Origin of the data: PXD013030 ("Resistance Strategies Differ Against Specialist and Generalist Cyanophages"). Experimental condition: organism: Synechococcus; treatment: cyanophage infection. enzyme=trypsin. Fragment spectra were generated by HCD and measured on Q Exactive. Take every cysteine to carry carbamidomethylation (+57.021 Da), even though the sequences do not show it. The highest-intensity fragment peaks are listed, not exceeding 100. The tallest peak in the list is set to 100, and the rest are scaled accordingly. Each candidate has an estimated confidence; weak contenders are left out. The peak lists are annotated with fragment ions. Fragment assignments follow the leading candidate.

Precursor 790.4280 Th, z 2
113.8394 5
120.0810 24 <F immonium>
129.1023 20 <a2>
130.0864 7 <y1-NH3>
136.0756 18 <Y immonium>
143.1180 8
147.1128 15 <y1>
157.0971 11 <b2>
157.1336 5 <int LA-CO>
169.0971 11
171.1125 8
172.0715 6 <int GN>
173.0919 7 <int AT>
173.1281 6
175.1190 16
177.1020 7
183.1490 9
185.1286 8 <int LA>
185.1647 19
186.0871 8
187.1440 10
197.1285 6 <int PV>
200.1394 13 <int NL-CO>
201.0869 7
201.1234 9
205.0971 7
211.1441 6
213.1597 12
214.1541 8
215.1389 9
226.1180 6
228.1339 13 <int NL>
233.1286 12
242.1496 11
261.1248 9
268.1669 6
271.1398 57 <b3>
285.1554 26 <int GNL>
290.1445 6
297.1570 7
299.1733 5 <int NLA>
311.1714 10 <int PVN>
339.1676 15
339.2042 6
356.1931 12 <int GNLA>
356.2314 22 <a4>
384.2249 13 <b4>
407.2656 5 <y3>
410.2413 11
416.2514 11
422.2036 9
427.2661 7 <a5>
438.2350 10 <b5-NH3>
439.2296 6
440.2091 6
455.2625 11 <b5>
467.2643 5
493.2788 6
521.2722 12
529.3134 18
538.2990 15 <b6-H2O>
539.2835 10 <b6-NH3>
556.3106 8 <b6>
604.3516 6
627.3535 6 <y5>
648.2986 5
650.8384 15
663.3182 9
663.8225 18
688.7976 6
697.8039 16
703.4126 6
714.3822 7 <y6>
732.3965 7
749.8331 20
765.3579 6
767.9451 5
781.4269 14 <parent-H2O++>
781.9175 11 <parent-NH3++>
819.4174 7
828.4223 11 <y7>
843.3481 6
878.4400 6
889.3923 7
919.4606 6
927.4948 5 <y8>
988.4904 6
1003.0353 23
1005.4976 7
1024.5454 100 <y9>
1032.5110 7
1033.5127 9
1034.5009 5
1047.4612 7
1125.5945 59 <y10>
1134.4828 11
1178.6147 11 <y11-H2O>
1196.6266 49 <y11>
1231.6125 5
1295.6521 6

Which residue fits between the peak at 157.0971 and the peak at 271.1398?
Spacing 114.0427 -> asparagine (N), residue mass 114.0429.

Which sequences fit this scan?
VGNLATPVNSGYFIK (0.99)

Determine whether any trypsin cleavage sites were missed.
None present.